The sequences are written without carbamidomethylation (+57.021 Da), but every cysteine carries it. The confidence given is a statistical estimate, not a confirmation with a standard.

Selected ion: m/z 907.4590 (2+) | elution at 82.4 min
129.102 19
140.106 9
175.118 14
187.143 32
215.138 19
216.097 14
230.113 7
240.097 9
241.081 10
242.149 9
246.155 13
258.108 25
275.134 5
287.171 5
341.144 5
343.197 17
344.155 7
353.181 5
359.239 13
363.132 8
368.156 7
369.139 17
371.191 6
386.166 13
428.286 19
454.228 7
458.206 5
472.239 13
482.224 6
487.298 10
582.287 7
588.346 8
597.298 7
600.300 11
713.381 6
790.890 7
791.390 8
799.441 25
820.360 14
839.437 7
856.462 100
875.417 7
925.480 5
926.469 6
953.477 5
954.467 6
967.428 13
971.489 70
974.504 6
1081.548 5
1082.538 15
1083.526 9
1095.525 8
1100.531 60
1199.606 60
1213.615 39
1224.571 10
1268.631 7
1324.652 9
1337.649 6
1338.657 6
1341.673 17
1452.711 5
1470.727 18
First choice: SQQSK(prop)PQDASCLPALK
Confidence: uncertain
Precursor neutral mass: 1812.903 Da
Fragment ions: 1199.606 = y11 | 129.102 = y1-H2O | 428.286 = y4 | 216.097 = b2 | 600.300 = y11++ | 344.155 = b3 | 597.298 = b5-H2O | 974.504 = y9

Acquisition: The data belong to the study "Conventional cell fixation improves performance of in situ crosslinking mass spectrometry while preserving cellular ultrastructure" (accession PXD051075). The study covers Escherichia coli and Homo sapiens. The study tests whether pre-fixing cells with 4% formaldehyde, optionally followed by Triton X-100 permeabilization, preserves cell structure and improves in situ protein labeling and crosslinking for crosslinking mass spectrometry. These runs are monovalent NHS-ester labeling experiments in A549 lung carcinoma cells, comparing live cells with formaldehyde-fixed and fixed plus permeabilized cells, to measure the percent of the proteome labeled. Conditions of this sample: strain: A549; material: cells; treatment: no fixation; dose: 1 mM labeling reagent; time: 30 min labeling; medium: Ham's F-12K with 10% FBS. The digest was prepared with trypsin. Instrument used: Orbitrap Eclipse. Fragmentation used: HCD.